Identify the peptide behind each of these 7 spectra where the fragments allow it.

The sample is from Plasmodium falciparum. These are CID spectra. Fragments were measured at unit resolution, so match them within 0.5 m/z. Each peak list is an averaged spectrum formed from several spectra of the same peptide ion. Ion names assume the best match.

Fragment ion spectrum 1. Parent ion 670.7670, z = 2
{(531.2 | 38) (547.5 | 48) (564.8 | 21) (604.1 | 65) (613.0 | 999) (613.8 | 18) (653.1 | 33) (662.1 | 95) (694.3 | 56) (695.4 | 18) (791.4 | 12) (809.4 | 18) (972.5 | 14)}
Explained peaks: 531.2 [y4] | 694.3 [y5] | 791.4 [y6-H2O] | 564.8 [y9-H3PO4++] | 695.4 [y5 isotope]
Rank 1: GGS[+79.9663]SYDYNNRK
Match probability: 0.55
Other candidates: GGSS[+79.9663]YDYNNRK (0.35)
Positional isomers that this scan does not fully resolve.

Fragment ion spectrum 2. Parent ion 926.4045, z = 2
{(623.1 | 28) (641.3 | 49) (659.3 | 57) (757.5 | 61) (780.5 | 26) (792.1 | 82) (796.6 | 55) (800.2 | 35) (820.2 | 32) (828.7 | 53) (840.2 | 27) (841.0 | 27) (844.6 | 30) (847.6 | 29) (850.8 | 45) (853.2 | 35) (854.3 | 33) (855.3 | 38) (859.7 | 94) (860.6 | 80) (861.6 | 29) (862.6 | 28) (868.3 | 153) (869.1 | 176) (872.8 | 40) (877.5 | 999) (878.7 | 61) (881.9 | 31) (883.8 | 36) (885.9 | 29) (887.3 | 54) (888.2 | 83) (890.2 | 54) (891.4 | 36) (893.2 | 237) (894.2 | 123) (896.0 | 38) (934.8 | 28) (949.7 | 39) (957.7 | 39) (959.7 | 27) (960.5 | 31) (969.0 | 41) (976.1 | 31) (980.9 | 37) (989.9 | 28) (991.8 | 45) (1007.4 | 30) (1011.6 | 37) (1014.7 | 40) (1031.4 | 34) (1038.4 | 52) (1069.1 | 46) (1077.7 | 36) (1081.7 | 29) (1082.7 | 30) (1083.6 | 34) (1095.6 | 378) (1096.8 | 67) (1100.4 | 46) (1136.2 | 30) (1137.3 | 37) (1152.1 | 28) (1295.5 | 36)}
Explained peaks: 796.6 [y6] | 1095.6 [y9] | 757.5 [b7] | 1077.7 [y9-H2O] | 792.1 [y14-H3PO4++] | 659.3 [b7-H3PO4] | 1038.4 [b10-H2O] | 877.5 [prec-H3PO4++] | 1096.8 [y9 isotope]
Rank 1: NGSMS[+79.9663]SIPSDYNMLKK
Match probability: 0.35
Other candidates: NGS[+79.9663]MSSIPSDYNMLKK (0.35); NGSMSS[+79.9663]IPSDYNMLKK (0.15)
Positional isomers that this scan does not fully resolve.

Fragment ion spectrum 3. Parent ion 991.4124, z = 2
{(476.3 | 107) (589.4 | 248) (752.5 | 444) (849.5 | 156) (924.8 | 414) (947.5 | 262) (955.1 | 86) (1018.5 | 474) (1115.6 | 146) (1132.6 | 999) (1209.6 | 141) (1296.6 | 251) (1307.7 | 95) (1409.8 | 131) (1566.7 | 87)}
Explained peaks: 1018.5 [y9] | 1132.6 [y10] | 1307.7 [b11] | 1115.6 [y10-NH3] | 476.3 [b5-H3PO4] | 589.4 [b6-H3PO4] | 752.5 [b7-H3PO4] | 1209.6 [b11-H3PO4] | 1566.7 [b14-H3PO4]
Rank 1: SGS[+79.9663]FDLYNTNQDIEGNK
Match probability: 0.50
Other candidates: S[+79.9663]GSFDLYNTNQDIEGNK (0.40)
Positional isomers that this scan does not fully resolve.

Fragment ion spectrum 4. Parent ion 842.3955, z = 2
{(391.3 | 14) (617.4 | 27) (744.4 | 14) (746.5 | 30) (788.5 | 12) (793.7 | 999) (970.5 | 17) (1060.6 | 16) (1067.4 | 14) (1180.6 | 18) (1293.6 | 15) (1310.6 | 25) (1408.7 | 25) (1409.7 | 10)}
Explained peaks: 391.3 [y3] | 617.4 [y5] | 746.5 [y6] | 1060.6 [y9] | 1067.4 [b9] | 1180.6 [b10] | 1293.6 [b11] | 1408.7 [b12] | 1310.6 [b12-H3PO4] | 793.7 [prec-H3PO4++] | 1409.7 [b12 isotope]
Rank 1: KAES[+79.9663]QTNVEILDEK
Match probability: 0.80
Other candidates: KAESQT[+79.9663]NVEILDEK (0.10)
Positional isomers that this scan does not fully resolve.

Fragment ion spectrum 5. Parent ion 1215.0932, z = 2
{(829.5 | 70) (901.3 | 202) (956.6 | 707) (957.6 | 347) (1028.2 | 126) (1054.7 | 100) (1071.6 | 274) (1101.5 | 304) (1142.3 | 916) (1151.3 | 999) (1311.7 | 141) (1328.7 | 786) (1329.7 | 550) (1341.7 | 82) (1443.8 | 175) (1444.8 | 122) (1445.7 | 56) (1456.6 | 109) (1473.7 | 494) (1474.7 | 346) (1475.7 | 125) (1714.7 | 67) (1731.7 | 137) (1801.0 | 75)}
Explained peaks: 956.6 [y8] | 1071.6 [y9] | 1328.7 [y11] | 1443.8 [y12] | 1801.0 [y15] | 901.3 [y15++] | 1101.5 [b10] | 1473.7 [b13] | 1731.7 [b15] | 1142.3 [b20++] | 1054.7 [y9-NH3] | 1311.7 [y11-NH3] | 1341.7 [b12-NH3] | 1456.6 [b13-NH3] | 1714.7 [b15-NH3] | 829.5 [a8] | 957.6 [y8 isotope] | 1329.7 [y11 isotope] | 1444.8 [y12 isotope] | 1474.7 [b13 isotope]
Rank 1: VTGEIENNEDKEDEEGRKPIK
Match probability: 0.90
Other candidates: none in contention
Calculated mass: 2428.1718 Da
Order taken from the database: V1-E6, N7-E9, K11-E12, G16-I20

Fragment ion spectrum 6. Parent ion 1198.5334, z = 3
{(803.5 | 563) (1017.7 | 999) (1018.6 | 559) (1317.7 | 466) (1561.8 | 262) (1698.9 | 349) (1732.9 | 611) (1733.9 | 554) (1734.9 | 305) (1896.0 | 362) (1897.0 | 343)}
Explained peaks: 803.5 [y6] | 1017.7 [y8] | 1317.7 [y10] | 1732.9 [y14] | 1896.0 [y15] | 1698.9 [b14] | 1561.8 [b26-H3PO4++] | 1018.6 [y8 isotope] | 1733.9 [y14 isotope] | 1897.0 [y15 isotope]
Rank 1: NSKS[+79.9663]NIDIFQDNEIYGDNENWTLENWINK
Match probability: 0.30
Other candidates: NS[+79.9663]KSNIDIFQDNEIYGDNENWTLENWINK (0.30); anything else (0.40)
Positional isomers that this scan does not fully resolve.

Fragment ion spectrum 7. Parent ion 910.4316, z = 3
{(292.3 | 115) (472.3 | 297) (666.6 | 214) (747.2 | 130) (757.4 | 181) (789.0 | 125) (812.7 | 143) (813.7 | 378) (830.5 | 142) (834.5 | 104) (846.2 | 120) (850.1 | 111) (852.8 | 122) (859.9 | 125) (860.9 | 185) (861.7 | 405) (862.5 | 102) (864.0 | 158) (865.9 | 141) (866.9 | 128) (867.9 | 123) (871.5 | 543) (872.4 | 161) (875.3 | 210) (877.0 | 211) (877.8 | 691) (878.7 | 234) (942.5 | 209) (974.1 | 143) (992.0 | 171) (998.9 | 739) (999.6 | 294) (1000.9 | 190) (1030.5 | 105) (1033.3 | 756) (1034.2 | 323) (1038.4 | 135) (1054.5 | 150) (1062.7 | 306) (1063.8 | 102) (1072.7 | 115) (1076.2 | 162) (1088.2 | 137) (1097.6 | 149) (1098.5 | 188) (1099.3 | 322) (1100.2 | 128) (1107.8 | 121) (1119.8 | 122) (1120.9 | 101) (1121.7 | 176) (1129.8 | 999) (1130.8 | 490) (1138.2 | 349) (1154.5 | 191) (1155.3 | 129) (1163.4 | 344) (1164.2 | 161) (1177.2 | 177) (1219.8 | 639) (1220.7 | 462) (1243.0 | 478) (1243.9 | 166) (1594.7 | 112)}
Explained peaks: 472.3 [y4] | 871.5 [y7] | 1121.7 [y9] | 789.0 [y13++] | 1033.3 [y17++] | 1098.5 [y18++] | 1163.4 [y19++] | 1219.8 [y20++] | 813.7 [y20+++] | 292.3 [b2] | 1038.4 [b8] | 998.9 [b16++] | 1129.8 [b18++] | 1243.0 [b20++] | 872.4 [y7 isotope]
Rank 1: YQIEMPEFDKVVESYHFDPEVK
Match probability: 0.99
Other candidates: none in contention
Calculated mass: 2728.2731 Da
Order taken from the database: Y1-Q2, P6-F8, K10-E13, S14-Y15, F17-D18, P19-E20, V21-K22